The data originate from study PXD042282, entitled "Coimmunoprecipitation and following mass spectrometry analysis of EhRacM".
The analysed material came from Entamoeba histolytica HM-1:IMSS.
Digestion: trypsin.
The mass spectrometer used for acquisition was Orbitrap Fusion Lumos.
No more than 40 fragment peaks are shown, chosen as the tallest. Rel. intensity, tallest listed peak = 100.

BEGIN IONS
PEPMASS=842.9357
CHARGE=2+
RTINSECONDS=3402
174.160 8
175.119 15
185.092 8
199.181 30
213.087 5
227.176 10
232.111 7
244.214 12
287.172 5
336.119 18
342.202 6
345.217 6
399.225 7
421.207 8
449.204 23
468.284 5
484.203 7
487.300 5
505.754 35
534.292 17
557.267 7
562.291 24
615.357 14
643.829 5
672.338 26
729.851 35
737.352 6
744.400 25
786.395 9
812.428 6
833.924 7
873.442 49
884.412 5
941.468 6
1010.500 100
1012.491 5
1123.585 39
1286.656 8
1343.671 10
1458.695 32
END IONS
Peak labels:
175.119 → y1 +R
487.300 → y4 +QAL
615.357 → y5 +Q
744.400 → y6 +E
873.442 → y7 +E
1010.500 → y8 +H
505.754 → y8²⁺
1123.585 → y9 +I
1286.656 → y10 +Y
643.829 → y10²⁺
1343.671 → y11 +G
672.338 → y11²⁺
1458.695 → y12 +D
729.851 → y12²⁺
786.395 → y13²⁺ +I
227.176 → b2 +LI
342.202 → b3 +D
399.225 → b4 +G
562.291 → b5 +Y
812.428 → b7 +IH
941.468 → b8 +E
199.181 → a2
534.292 → a5
833.924 → precursor-H2O²⁺
336.119 → internal-DGY
449.204 → internal-IDGY
Peptide candidates:
1) LIDGYIHEEQQALR 0.99
Modifications: none
Chemical formula: C74H117N21O24
Calculated mass: 1683.8580 Da
Cleavages seen: 11 of 13
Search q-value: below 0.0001
Protein match: 26s proteasome subunit P45 family protein, putative (EHI_177320, C4LY36)
Location: 27-40
Protein's organism: Entamoeba histolytica
Order not fixed by the main ion series: Q11-L13